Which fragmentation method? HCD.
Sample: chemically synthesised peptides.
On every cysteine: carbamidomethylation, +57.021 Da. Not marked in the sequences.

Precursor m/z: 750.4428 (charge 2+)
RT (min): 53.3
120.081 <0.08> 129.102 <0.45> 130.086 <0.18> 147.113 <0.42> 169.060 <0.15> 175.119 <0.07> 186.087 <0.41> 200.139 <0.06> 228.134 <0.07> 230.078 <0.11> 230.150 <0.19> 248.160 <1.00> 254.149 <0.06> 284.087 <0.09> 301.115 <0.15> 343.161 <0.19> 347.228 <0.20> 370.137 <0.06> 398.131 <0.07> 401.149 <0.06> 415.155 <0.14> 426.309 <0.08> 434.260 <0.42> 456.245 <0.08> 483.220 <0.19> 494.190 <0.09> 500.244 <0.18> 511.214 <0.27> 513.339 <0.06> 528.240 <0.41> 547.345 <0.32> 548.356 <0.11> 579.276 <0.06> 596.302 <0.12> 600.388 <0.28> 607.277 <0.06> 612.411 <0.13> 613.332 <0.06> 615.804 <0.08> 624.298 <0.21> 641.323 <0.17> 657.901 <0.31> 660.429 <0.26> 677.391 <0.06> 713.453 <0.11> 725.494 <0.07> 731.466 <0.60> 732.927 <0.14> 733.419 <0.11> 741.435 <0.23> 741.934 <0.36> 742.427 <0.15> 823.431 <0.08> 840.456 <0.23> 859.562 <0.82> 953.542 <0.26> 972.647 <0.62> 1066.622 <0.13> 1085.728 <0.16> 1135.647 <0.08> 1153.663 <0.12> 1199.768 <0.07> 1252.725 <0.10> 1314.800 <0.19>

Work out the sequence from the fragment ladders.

A neutral mass of 1498.871 Da follows from the precursor at m/z 750.4428 with charge 2+.

Starting from water plus a proton (19.018), the y series reads from the C-terminus:
y1 147.113: +128.095 = K
y2 248.160: +101.047 = T
y3 347.228: +99.068 = V
y4 434.260: +87.032 = S
y5 547.345: +113.085 = L/I
y6 660.429: +113.084 = L/I
y7 731.466: +71.037 = A
y8 859.562: +128.096 = K
y9 972.647: +113.085 = L/I
y10 1085.728: +113.081 = L/I
y11 1199.768: +114.040 = N
y12 1314.800: +115.032 = D
Subtracting the last y ion from MH+: 185.08 = possibly A + N, or G + Q

Starting from a proton (1.007), the b series reads from the N-terminus:
b2 186.087: +185.080 = possibly A + N, or G + Q
b3 301.115: +115.028 = D
b4 415.155: +114.040 = N
b5 528.240: +113.085 = L/I
b6 641.323: +113.083 = L/I
b8 840.456: +199.133 = possibly A + K
b9 953.542: +113.086 = L/I
b10 1066.622: +113.080 = L/I
b11 1153.663: +87.041 = S
b12 1252.725: +99.062 = V
(MH+ - H2O) less the final b ion: 229.14 = possibly K + T

Combined: <185.080>DNLLKALLSVTK. These steps give only the mass of each gap. Each L may be isoleucine.

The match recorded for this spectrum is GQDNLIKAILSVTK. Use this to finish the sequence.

GQ accounts for the 185.080 gap (calc. 185.080).
The whole peptide comes to 1498.872 Da, against 1498.871 measured.

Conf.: 99%
Explained peaks:
m/z 147.113: y_1
m/z 248.160: y_2
m/z 347.228: y_3
m/z 434.260: y_4
m/z 547.345: y_5
m/z 660.429: y_6
m/z 731.466: y_7
m/z 859.562: y_8
m/z 972.647: y_9
m/z 1085.728: y_10
m/z 1199.768: y_11
m/z 600.388: y_11 2+
m/z 1314.800: y_12
m/z 657.901: y_12 2+
m/z 186.087: b_2
m/z 301.115: b_3
m/z 415.155: b_4
m/z 528.240: b_5
m/z 641.323: b_6
m/z 840.456: b_8
m/z 953.542: b_9
m/z 1066.622: b_10
m/z 1153.663: b_11
m/z 1252.725: b_12
m/z 677.391: b_13 2+
m/z 129.102: y_1-H2O
m/z 130.086: y_1-NH3
m/z 230.150: y_2-H2O
m/z 713.453: y_7-H2O
m/z 169.060: b_2-NH3
m/z 284.087: b_3-NH3
m/z 398.131: b_4-NH3
m/z 511.214: b_5-NH3
m/z 624.298: b_6-NH3
m/z 823.431: b_8-NH3
m/z 1135.647: b_11-H2O
m/z 500.244: a_5
m/z 613.332: a_6
m/z 741.435: precursor-H2O 2+
m/z 741.934: precursor-NH3 2+
m/z 200.139: internal KA
m/z 228.134: internal NL
m/z 230.078: internal DN
m/z 343.161: internal DNL
m/z 426.309: internal LIKA
m/z 456.245: internal DNLI